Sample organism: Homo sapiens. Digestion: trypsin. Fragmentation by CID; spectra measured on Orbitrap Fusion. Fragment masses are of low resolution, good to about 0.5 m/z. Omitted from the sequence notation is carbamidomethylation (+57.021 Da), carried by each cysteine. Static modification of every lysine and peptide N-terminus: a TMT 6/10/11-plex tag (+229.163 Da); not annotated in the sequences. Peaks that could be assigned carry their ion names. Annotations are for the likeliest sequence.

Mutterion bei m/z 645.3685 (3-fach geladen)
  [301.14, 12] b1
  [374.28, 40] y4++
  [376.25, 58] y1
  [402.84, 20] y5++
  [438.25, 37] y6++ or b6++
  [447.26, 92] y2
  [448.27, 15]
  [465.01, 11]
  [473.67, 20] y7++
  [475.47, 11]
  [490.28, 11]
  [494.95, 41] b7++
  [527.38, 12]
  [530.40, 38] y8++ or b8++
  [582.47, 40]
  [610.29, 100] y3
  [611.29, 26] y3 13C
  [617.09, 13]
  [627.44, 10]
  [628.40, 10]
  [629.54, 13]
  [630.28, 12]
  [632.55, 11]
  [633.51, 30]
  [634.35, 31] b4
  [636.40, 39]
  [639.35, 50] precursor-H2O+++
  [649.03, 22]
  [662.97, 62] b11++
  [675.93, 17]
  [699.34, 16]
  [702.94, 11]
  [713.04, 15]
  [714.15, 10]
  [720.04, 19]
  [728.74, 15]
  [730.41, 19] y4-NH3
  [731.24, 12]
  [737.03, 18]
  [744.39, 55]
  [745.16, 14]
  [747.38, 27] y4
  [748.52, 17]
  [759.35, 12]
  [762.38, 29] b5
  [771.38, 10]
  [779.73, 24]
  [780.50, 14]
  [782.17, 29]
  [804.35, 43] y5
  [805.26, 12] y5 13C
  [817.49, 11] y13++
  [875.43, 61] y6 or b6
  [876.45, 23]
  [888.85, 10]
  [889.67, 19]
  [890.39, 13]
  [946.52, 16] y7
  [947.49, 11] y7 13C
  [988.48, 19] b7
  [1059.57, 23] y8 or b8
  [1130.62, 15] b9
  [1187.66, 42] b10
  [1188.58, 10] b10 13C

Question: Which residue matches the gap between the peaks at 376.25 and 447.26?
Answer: The residue mass of alanine (A) is 71.04, which matches the gap of 71.01.

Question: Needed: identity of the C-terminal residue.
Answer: It is lysine (K).

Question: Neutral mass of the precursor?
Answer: Subtract 1.00728 from the m/z and multiply the result by 3: 1933.084 Da.

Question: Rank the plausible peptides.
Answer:
* AFADQLIAAGHYAK, 99%

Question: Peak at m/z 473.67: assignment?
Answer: What appears at m/z 473.67 is y7++, namely the last 7 residues (AAGHYAK), charge 2+.

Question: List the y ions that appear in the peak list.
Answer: y1, y2, y3, y4, y5, y7 and y13.